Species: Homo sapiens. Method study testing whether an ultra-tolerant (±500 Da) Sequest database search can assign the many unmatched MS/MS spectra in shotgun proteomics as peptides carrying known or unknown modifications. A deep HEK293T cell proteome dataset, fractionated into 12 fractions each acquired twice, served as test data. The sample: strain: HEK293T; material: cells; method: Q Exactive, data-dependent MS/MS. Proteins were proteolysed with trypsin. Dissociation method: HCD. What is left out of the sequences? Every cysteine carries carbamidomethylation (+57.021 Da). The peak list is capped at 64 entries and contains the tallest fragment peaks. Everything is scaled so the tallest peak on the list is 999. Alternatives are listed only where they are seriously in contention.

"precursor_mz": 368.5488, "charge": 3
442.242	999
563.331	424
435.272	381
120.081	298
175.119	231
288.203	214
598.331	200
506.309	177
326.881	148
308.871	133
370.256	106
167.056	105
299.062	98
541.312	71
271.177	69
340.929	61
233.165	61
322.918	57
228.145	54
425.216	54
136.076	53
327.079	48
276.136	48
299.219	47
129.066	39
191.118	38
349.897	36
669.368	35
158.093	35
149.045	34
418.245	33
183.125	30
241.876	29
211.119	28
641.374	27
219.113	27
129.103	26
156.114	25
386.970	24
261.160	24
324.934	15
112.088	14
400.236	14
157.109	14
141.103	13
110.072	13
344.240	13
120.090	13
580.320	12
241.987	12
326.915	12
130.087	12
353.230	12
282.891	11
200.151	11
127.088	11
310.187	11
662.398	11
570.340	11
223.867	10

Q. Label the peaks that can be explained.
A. 175.119 is y1 +R, 288.203 is y2 +L, 435.272 is y3 +F, 506.309 is y4 +A, 563.331 is y5 +G, 662.398 is y6 +V, 228.145 is b2 +RA, 442.242 is b4 +VD, 541.312 is b5 +V, 598.331 is b6 +G, 669.368 is b7 +A, 157.109 is y1-H2O, 158.093 is y1-NH3, 271.177 is y2-NH3, 418.245 is y3-NH3, 211.119 is b2-NH3, 310.187 is b3-NH3, 425.216 is b4-NH3, 580.320 is b6-H2O, 200.151 is a2, 299.219 is a3, 570.340 is a6, 641.374 is a7, 129.066 is internal GA, 191.118 is internal AF-CO, 219.113 is internal AF, 233.165 is internal FL-CO, 261.160 is internal FL, 276.136 is internal GAF, 112.088 is Imm-R-NH3, 120.081 is Imm-F

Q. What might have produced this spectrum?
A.
1) RAVDVGAFLR, probability 0.99

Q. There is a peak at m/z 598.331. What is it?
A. m/z 598.331: b6, the first 6 residues (RAVDVG), charge 1+.

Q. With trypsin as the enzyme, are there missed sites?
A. Missed sites: 1, after R1.

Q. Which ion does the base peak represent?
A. It is b4 at m/z 442.242: the first 4 residues (RAVD), charge 1+.